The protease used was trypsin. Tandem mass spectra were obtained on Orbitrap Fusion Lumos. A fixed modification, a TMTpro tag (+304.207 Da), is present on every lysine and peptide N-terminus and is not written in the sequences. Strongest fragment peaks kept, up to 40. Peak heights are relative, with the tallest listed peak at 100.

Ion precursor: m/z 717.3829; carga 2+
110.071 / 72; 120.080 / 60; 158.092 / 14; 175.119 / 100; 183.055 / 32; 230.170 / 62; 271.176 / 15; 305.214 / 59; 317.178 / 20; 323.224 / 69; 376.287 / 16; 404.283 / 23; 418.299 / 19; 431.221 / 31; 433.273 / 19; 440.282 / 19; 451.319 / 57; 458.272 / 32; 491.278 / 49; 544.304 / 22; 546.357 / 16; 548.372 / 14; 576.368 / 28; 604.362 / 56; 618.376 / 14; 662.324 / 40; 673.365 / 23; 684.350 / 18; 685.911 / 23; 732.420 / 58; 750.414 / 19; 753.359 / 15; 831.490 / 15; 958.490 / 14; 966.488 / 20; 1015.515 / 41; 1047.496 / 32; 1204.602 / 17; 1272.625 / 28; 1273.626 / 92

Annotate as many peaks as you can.
* 175.119 = y1 +R
* 750.414 = y6
* 966.488 = y8 +SE
* 684.350 = b3 +YSE
* 1047.496 = b6 +FSE
* 158.092 = y1-NH3
* 271.176 = y2-NH3
* 440.282 = a1
* 120.080 = immonium F
* 305.214 = cleaved tag

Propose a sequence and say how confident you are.
YSEFSEVLR - 99%

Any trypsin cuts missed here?
Count: 0.